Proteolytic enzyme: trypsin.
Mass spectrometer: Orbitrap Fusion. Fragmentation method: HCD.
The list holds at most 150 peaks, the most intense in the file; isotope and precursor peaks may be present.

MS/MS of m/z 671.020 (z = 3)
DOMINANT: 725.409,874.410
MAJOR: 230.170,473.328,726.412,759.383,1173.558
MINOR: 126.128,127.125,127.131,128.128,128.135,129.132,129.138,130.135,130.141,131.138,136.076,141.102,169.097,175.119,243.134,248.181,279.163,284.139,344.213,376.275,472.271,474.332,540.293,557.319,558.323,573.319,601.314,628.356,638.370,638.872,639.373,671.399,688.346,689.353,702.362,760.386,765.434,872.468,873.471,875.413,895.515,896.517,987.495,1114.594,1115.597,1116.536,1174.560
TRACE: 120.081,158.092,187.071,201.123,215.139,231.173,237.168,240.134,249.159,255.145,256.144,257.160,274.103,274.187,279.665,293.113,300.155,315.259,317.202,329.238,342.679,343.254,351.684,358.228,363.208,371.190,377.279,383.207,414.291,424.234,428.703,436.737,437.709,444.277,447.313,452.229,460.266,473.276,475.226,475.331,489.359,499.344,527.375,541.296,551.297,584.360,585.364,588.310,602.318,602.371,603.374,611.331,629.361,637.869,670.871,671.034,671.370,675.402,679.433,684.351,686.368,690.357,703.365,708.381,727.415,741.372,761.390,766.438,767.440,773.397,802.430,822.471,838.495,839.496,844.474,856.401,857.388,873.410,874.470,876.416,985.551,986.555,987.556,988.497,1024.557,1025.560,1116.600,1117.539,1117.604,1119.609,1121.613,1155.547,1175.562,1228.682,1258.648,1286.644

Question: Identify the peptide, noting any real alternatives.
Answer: (+229.16)-NQETGDLEGLPAPWVR
Reliability: 99%
Could also be: nothing close

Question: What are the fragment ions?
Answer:
m/z 175.12: y1
m/z 274.19: y2
m/z 460.27: y3
m/z 557.32: y4
m/z 279.16: y4^2
m/z 628.36: y5
m/z 725.41: y6
m/z 363.21: y6^2
m/z 838.50: y7
m/z 895.52: y8
m/z 1024.56: y9
m/z 344.21: b1
m/z 472.27: b2
m/z 601.31: b3
m/z 702.36: b4
m/z 759.38: b5
m/z 874.41: b6
m/z 987.50: b7
m/z 1116.54: b8
m/z 1173.56: b9
m/z 1286.64: b10
m/z 158.09: y1-NH3
m/z 257.16: y2-NH3
m/z 540.29: y4-NH3
m/z 611.33: y5-NH3
m/z 708.38: y6-NH3
m/z 684.35: b4-H2O
m/z 741.37: b5-H2O
m/z 856.40: b6-H2O
m/z 857.39: b6-NH3
m/z 1155.55: b9-H2O
m/z 444.28: a2
m/z 573.32: a3
m/z 1258.65: a10
m/z 141.10: internal PA-CO
m/z 169.10: internal PA
m/z 187.07: internal EG
m/z 215.14: internal LE-CO
m/z 243.13: internal LE
m/z 256.14: internal PW-CO
m/z 274.10: internal TGD
m/z 284.14: internal PW
m/z 300.16: internal LEG
m/z 383.21: internal PWV
m/z 452.23: internal PAPW
m/z 551.30: internal PAPWV
m/z 230.17: whole tag
m/z 126.13: reporter
m/z 127.13: reporter
m/z 127.13: reporter
m/z 128.13: reporter
m/z 128.14: reporter
m/z 129.13: reporter
m/z 129.14: reporter
m/z 130.14: reporter
m/z 130.14: reporter
m/z 131.14: reporter
m/z 231.17: whole tag M+1
m/z 279.67: y4^2 M+1
m/z 473.28: b2 M+1
m/z 541.30: y4-NH3 M+1
m/z 558.32: y4 M+1
m/z 602.32: b3 M+1
m/z 629.36: y5 M+1
m/z 703.37: b4 M+1
m/z 726.41: y6 M+1
m/z 727.42: y6 M+2
m/z 760.39: b5 M+1
m/z 761.39: b5 M+2
m/z 839.50: y7 M+1
m/z 875.41: b6 M+1
m/z 876.42: b6 M+2
m/z 896.52: y8 M+1
m/z 988.50: b7 M+1
m/z 1025.56: y9 M+1
m/z 1117.54: b8 M+1
m/z 1174.56: b9 M+1
m/z 1175.56: b9 M+2

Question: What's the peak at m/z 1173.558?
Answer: The peak at m/z 1173.558 is b9: the first 9 residues (NQETGDLEG), charge 1+.

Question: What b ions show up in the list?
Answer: b1, b2, b3, b4, b5, b6, b7, b8, b9 and b10.

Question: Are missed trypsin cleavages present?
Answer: None were missed.